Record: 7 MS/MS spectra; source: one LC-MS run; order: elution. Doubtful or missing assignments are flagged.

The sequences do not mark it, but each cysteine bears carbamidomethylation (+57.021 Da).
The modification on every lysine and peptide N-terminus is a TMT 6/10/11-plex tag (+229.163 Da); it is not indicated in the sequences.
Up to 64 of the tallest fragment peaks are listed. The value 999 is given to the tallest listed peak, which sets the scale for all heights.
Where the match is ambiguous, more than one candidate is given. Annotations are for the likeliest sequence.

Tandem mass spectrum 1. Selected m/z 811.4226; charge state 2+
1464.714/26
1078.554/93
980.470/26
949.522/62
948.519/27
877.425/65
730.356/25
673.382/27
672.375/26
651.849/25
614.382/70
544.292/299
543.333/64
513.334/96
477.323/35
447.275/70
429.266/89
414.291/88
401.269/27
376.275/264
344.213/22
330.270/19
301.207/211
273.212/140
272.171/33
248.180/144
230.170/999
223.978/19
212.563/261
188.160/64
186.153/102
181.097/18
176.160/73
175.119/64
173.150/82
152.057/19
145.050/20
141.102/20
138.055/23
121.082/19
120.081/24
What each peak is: 376.275 y1 | 513.334 y2 | 614.382 y3 | 1078.554 y7 | 301.207 b1 | 429.266 b2 | 544.292 b3 | 730.356 b5 | 877.425 b6 | 273.212 a1 | 401.269 a2 | 120.081 imm F | 230.170 tag ion
Top hit: AQN(deam)GEFMTHK
Probability: 99%
Alternatives: none found
Precursor mass error: -1.8 ppm | Cleavages seen: 8 of 9 | Taxon: Mus musculus

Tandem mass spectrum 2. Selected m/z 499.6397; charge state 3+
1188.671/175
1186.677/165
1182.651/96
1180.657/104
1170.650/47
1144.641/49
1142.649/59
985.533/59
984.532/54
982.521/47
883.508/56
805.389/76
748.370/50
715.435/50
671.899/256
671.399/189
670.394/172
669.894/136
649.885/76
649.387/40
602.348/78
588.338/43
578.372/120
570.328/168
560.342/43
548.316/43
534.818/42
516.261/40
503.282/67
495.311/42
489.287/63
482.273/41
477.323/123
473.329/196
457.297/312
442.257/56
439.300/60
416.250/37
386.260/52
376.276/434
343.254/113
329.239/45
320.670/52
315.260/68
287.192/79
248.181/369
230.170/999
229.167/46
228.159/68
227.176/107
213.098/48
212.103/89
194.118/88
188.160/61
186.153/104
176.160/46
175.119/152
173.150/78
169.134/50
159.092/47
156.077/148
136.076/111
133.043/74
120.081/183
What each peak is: nothing assigned
Top hit: none found

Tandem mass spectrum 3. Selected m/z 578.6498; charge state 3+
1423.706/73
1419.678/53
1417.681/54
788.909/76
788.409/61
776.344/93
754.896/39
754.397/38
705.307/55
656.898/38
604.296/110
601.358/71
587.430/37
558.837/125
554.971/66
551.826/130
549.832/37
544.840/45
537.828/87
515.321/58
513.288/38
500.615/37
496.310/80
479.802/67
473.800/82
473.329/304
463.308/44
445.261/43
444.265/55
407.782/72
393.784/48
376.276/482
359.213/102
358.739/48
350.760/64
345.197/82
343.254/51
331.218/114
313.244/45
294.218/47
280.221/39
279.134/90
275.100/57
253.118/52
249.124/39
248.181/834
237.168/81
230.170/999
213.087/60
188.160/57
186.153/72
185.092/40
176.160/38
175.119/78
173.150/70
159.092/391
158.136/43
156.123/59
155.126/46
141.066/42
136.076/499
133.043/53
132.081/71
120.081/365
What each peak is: 253.118 y2 | 705.307 y6 | 776.344 y7 | 359.213 b1 | 358.739 b2(2+) | 479.802 b4(2+) | 515.321 b5(2+) | 558.837 b6(2+) | 549.832 b6-18(2+) | 656.898 b8-18(2+) | 331.218 a1 | 136.076 imm Y | 230.170 tag ion
Top hit: EKLEASITEYA + a sodium ion in place of a proton (+21.982 Da) (site open)
Probability: 70%
Alternatives: none found

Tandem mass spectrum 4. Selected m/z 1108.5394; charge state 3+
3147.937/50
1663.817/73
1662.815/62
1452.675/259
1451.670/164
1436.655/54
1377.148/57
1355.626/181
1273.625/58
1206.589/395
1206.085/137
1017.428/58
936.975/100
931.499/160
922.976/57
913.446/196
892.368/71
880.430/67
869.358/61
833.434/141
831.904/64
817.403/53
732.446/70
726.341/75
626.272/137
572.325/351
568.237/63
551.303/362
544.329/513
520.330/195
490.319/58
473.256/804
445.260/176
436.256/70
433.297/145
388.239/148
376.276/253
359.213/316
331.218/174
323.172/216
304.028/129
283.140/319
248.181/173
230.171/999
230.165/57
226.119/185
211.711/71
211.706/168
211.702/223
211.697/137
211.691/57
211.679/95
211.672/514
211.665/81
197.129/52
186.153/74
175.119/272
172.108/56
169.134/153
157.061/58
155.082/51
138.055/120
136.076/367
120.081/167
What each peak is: 175.119 y1 | 626.272 y4 | 1355.626 y10 | 1452.675 y11 | 1662.815 y13 | 831.904 y13(2+) | 1206.085 y20(2+) | 359.213 b1 | 473.256 b2 | 572.325 b3 | 913.446 b6 | 331.218 a1 | 445.260 a2 | 544.329 a3 | 323.172 int. PPQ | 436.256 int. LPPQ | 120.081 imm F | 136.076 imm Y | 230.171 tag ion | 1663.817 y13 iso1
Top hit: ENVPEDSRPSTGYPLPPQIFN(deam)ECQYR
Probability: 20%
Alternatives: ENVPEDSRPSTGYPLPPQ(deam)IFNECQYR [15%]; ENVPEDSRPSTGYPLPPQIFNECQYR with an M+1 precursor [5%]

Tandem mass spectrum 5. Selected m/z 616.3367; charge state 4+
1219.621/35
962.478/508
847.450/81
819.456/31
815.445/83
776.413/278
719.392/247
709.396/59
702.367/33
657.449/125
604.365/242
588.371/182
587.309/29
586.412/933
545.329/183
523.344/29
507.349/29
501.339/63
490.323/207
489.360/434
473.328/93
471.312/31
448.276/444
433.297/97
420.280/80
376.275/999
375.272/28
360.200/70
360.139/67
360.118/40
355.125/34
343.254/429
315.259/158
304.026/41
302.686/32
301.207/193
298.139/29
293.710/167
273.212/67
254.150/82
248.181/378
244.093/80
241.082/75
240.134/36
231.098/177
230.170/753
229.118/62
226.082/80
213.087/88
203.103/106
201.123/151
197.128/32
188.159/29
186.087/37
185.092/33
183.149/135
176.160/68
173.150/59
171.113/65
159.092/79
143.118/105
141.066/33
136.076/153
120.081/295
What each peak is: 376.275 y1 | 489.360 y2 | 586.412 y3 | 293.710 y3(2+) | 657.449 y4 | 343.254 b1 | 490.323 b2 | 604.365 b3 | 719.392 b4 | 776.413 b5 | 847.450 b6 | 962.478 b7 | 1219.621 b10 | 702.367 b4-17 | 315.259 a1 | 819.456 a6 | 143.118 int. GI-28 | 171.113 int. GI | 186.087 int. NA | 201.123 int. LS | 203.103 int. TE-28 | 213.087 int. TE-18 | 226.082 int. EN-18 | 229.118 int. DL | 231.098 int. TE | 244.093 int. EN | 360.139 int. TEE | 120.081 imm F | 230.170 tag ion
Top hit: IFNN(deam)GADLSGITEENAPLK
Probability: 99%
Alternatives: none found
Precursor mass error: +2.9 ppm | Cleavages seen: 12 of 18

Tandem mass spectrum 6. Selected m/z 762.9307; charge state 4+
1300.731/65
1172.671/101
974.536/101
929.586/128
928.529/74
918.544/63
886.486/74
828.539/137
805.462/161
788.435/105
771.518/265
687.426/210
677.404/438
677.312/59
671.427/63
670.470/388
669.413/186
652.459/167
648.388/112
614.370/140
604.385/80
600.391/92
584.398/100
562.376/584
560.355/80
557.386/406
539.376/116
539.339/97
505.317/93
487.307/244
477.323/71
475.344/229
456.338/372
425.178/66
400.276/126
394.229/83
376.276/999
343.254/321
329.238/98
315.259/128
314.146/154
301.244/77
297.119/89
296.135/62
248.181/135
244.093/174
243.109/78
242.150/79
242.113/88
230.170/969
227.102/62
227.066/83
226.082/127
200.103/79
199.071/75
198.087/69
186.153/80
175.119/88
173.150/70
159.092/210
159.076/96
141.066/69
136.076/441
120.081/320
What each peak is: 376.276 y1 | 475.344 y2 | 562.376 y3 | 677.404 y4 | 805.462 y5 | 918.544 y6 | 343.254 b1 | 456.338 b2 | 557.386 b3 | 670.470 b4 | 771.518 b5 | 828.539 b6 | 929.586 b7 | 1172.671 b9 | 1300.731 b10 | 788.435 y5-17 | 394.229 y5-18(2+) | 539.376 b3-18 | 652.459 b4-18 | 315.259 a1 | 141.066 int. TG-18 | 159.076 int. TG | 200.103 int. AQ | 242.150 int. QI | 243.109 int. QN | 244.093 int. QD | 314.146 int. QNA | 136.076 imm Y | 230.170 tag ion
Top hit: IITITGTQDQIQNAQYLLQN(deam)SVK
Probability: 99%
Alternatives: none found
Precursor mass error: +0.9 ppm | Cleavages seen: 15 of 22 | Taxon: Mus musculus

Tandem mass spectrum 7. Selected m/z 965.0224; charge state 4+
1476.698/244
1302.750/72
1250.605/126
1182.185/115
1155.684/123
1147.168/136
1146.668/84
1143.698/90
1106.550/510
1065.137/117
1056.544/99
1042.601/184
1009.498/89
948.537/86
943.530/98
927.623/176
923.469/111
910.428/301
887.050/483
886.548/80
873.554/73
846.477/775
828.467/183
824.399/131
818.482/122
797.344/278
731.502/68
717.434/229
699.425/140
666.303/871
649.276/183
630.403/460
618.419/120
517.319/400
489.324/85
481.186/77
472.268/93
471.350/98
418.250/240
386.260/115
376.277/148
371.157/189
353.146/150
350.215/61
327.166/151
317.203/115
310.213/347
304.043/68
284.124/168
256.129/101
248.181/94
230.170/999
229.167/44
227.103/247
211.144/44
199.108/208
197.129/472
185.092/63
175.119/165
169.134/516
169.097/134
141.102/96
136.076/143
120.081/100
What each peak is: 175.119 y1 | 666.303 y5 | 797.344 y6 | 910.428 y7 | 1009.498 y8 | 1106.550 y9 | 1250.605 y11 | 317.203 b1 | 418.250 b2 | 517.319 b3 | 630.403 b4 | 717.434 b5 | 846.477 b6 | 943.530 b7 | 1042.601 b8 | 1155.684 b9 | 1302.750 b10 | 887.050 b12(2+) | 1065.137 b16(2+) | 1146.668 b17(2+) | 1182.185 b18(2+) | 481.186 y3-17 | 649.276 y5-17 | 699.425 b5-18 | 828.467 b6-18 | 489.324 a3 | 818.482 a6 | 141.102 int. PA-28 | 169.097 int. PA | 169.134 int. PV-28 | 185.092 int. PS | 197.129 int. PV | 199.108 int. EP-28 | 227.103 int. EP | 310.213 int. PVL | 371.157 int. AP(ox)EG | 471.350 int. LK | 618.419 int. FLK | 731.502 int. LFLK | 927.623 int. PVLFLK | 120.081 imm F | 136.076 imm Y | 230.170 tag ion | 1147.168 b17(2+) iso1
Top hit: STVLSEPVLFLKPSTAYAP(ox)EGSPVLMPAYCR with an M+2 precursor
Probability: 85%
Alternatives: STVLSEPVLFLKP(ox)STAYAPEGSPVLMPAYCR with an M+2 precursor [15%]
The peaks do not settle the modification site.
Cleavages seen: 21 of 30 | Taxon: Mus musculus

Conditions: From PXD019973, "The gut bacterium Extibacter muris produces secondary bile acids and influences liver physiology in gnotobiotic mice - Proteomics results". The sample under study is from Mus musculus. Protein digestion was performed with trypsin. For these measurements the instrument was Q Exactive HF.